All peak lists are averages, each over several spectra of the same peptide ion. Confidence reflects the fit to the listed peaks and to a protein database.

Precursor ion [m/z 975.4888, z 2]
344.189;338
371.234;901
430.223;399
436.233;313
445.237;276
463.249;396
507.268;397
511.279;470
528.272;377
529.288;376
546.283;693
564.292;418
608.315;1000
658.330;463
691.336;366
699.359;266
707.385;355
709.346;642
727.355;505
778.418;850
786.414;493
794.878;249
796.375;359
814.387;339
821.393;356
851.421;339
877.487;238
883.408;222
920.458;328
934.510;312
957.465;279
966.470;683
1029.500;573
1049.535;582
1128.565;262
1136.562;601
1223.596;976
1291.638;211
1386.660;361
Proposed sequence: FTLTTYSSN[+0.9840]GVAVTATSTK (99%)
Modified residues: deamidation on N9
Calculated monoisotopic mass: 1948.9630 Da
Bonds covered: 14 of 18
Order taken from the database: F1-T2, T16-K19
Assignments:
ion	m/z
y4	436.233
y5	507.268
y6	608.315
y7	707.385
y8	778.418
y9	877.487
y10	934.510
y11	1049.535
y12	1136.562
y13	1223.596
y14	1386.660
y16^2	794.878
y17^2	851.421
b4	463.249
b5	564.292
b6	727.355
b7	814.387
b3-18	344.189
b4-18	445.237
b5-18	546.283
b6-18	709.346
b7-18	796.375
b8-18	883.408
a6	699.359
p-18^2	966.470

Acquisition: Sample: Zea mays. MS/MS fragmentation: CID.